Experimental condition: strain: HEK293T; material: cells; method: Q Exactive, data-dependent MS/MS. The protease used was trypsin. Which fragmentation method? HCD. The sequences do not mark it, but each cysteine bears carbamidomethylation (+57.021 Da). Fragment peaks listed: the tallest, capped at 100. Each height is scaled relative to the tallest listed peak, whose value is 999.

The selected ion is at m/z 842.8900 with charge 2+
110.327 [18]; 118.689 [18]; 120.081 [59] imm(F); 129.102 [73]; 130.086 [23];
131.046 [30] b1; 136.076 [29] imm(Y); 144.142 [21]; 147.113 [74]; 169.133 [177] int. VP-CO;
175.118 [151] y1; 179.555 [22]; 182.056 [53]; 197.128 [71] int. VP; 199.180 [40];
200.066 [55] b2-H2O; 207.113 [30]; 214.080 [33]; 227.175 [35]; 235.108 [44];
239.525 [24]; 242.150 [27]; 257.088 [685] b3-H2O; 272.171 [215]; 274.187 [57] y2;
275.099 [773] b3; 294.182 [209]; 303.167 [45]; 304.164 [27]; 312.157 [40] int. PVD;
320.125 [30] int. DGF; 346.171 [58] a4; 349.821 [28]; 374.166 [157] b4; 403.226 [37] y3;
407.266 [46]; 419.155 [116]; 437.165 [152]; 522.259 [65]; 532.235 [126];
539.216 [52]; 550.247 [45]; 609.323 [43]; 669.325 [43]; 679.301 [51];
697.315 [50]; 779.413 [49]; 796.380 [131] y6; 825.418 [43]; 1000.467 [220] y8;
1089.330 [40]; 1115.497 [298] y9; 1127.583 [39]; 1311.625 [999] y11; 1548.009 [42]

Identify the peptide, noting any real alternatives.
[+43.0058]-SSGVPVDGFYTEEVR (highly likely, 90%)

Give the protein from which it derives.
Cancer-related nucleoside-triphosphatase (NTPCR, Q9BSD7), residues 28 to 42.

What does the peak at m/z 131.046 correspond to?
m/z 131.046, ion b1, the first residue (S), charge 1+.

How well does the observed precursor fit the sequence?
With a calculated m/z of 842.8943, the error comes to -5.1 ppm.